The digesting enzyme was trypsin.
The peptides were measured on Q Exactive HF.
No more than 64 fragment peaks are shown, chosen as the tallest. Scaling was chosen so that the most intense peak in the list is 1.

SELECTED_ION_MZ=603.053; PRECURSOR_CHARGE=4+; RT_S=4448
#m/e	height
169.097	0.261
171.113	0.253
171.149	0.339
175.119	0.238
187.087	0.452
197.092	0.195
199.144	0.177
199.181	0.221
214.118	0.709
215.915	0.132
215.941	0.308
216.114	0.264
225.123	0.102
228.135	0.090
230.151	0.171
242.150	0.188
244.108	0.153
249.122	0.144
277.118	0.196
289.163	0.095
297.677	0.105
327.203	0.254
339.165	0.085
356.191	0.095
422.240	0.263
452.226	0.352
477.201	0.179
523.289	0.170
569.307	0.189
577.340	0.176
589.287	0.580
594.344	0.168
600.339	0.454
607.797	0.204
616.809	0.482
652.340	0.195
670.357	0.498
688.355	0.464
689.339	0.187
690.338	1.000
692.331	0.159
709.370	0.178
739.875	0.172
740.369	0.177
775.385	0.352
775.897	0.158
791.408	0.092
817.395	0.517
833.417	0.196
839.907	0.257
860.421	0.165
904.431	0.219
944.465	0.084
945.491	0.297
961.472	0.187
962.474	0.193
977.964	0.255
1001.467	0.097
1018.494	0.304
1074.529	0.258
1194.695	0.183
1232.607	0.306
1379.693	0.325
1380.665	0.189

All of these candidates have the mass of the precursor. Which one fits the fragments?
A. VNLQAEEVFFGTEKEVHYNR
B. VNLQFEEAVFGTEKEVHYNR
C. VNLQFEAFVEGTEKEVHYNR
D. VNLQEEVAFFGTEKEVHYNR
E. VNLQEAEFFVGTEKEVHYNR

B. Matched b and y ion counts: 15 for A, 20 for B, 15 for C, 15 for D and 14 for E.

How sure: 99%
Ions assigned: 171.11 (internal-AV) | 175.12 (y1) | 197.09 (b2-NH3) | 214.12 (b2) | 228.14 (internal-NL) | 242.15 (internal-LQ) | 249.12 (internal-FE-CO) | 277.12 (internal-FE) | 289.16 (y2) | 327.20 (b3) | 356.19 (internal-NLQ) | 452.23 (y3) | 477.20 (internal-FEEA) | 589.29 (y4) | 607.80 (y10-H2O 2+) | 616.81 (y10 2+) | 688.36 (y5) | 690.34 (y11 2+) | 739.88 (y12 2+) | 775.39 (y13 2+) | 817.40 (y6) | 839.91 (y14 2+) | 860.42 (b7) | 904.43 (y15 2+) | 945.49 (y7) | 977.96 (y16 2+) | 1074.53 (y8) | 1232.61 (y10) | 1379.69 (y11)